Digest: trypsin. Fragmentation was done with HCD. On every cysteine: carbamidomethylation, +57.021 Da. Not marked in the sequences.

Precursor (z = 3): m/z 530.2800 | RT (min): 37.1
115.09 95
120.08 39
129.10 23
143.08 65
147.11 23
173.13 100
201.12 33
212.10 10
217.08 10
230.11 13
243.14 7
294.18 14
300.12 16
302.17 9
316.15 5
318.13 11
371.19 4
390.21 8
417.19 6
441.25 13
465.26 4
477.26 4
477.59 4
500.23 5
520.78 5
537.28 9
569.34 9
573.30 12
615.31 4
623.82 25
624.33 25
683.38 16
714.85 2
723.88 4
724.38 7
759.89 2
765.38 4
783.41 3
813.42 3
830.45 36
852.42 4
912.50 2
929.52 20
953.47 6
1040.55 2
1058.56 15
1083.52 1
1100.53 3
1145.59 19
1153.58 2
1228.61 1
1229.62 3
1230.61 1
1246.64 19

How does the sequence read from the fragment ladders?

Precursor neutral mass is 1587.818 Da (m/z 530.2800, charge state 3+).

With water plus a proton (19.018) as the starting point, the y ladder from the C-terminus reads:
y1 147.11: +128.09 = K
y2 294.18: +147.07 = F
y3 441.25: +147.07 = F
y4 569.34: +128.09 = K
y5 683.38: +114.04 = N
y6 830.45: +147.07 = F
y7 929.52: +99.07 = V
y8 1058.56: +129.04 = E
y9 1145.59: +87.03 = S
y10 1246.64: +101.05 = T
The last y ion falls 342.19 short of MH+, which corresponds to a gap that may be R + W (this step gives no order)

b ladder (N-terminus first), start = proton (1.007):
b2 143.08: +142.07 = tentatively A + A
b3 230.11: +87.03 = S

Joining the ladders at b 230.11 and y 1246.64: 113.08 = L/I

Together the steps give {142.07}SLTSEVFNKFFK, with each open stretch written as its mass. Leu and Ile weigh the same, so both are written L.

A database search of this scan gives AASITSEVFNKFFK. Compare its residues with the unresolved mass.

- AA: calculated 142.074, observed 142.07
Total: 1587.830 Da calculated, 1587.818 Da from the precursor.

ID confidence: 0.99
Fragment annotation: 147.11 y1 +K; 294.18 y2 +F; 441.25 y3 +F; 569.34 y4 +K; 683.38 y5 +N; 830.45 y6 +F; 929.52 y7 +V; 465.26 y7^2; 1058.56 y8 +E; 1145.59 y9 +S; 573.30 y9^2; 1246.64 y10 +T; 623.82 y10^2; 723.88 y12^2 +SI; 143.08 b2 +AA; 230.11 b3 +S; 129.10 y1-18; 813.42 y6-17; 912.50 y7-17; 1040.55 y8-18; 520.78 y8-18^2; 615.31 y10-17^2; 212.10 b3-18; 115.09 a2; 173.13 int SI-28; 201.12 int SI; 217.08 int SE; 243.14 int NK; 300.12 int TSE-18; 302.17 int SIT; 316.15 int SEV; 318.13 int TSE; 390.21 int FNK; 417.19 int TSEV; 537.28 int FNKF; 120.08 imm F; 624.33 y10^2 isotope